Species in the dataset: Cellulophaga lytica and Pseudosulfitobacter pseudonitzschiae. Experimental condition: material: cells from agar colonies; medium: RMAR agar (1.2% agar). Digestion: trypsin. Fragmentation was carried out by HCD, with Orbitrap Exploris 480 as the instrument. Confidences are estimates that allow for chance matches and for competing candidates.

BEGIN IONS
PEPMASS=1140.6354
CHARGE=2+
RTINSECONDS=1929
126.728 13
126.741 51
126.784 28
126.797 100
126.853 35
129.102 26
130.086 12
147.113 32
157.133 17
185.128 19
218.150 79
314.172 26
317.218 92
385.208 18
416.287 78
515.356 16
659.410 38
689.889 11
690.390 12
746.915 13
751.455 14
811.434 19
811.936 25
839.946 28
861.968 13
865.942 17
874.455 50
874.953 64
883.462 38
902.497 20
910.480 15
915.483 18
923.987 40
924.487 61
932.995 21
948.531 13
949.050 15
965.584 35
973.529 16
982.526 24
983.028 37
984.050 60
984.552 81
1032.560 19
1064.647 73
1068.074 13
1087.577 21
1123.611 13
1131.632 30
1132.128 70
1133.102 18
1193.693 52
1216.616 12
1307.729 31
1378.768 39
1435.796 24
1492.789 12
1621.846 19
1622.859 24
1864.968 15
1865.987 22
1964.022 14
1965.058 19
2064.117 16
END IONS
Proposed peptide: AIEAPLRTIVENAGGEGSVVVAK, near certain, 99%
Mods: none
Theoretical neutral mass: 2279.2485 Da
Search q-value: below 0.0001
From protein: Chaperonin GroEL (groEL, F0RCC5)
Taxon: Cellulophaga lytica
Neutral mass: 2279.256 Da
Stretches of unproven order: A1-I2, P5-R7, T8-I9
Annotation:
* 129.10 = y1-18
* 130.09 = y1-17
* 147.11 = y1
* 157.13 = a2
* 185.13 = b2
* 218.15 = y2
* 314.17 = b3
* 317.22 = y3
* 385.21 = b4
* 416.29 = y4
* 515.36 = y5
* 659.41 = y7
* 689.89 = b13^2+
* 690.39 = b13^2+ iso1
* 746.92 = b15^2+
* 751.46 = b7
* 811.43 = b16^2+
* 811.94 = b16^2+ iso1
* 839.95 = b17^2+
* 874.46 = b18-18^2+
* 874.95 = b18-17^2+
* 883.46 = b18^2+
* 902.50 = y10
* 923.99 = b19-18^2+
* 924.49 = b19-17^2+
* 933.00 = b19^2+
* 948.53 = y19^2+
* 965.58 = b9
* 973.53 = y11
* 982.53 = b20^2+
* 983.03 = b20^2+ iso1
* 984.05 = y20^2+
* 984.55 = y20^2+ iso1
* 1064.65 = b10
* 1087.58 = y12
* 1131.63 = p-18^2+
* 1132.13 = p-17^2+
* 1193.69 = b11
* 1216.62 = y13
* 1307.73 = b12
* 1378.77 = b13
* 1435.80 = b14
* 1621.85 = b16
* 1622.86 = b16 iso1
* 1864.97 = b19
* 1964.02 = b20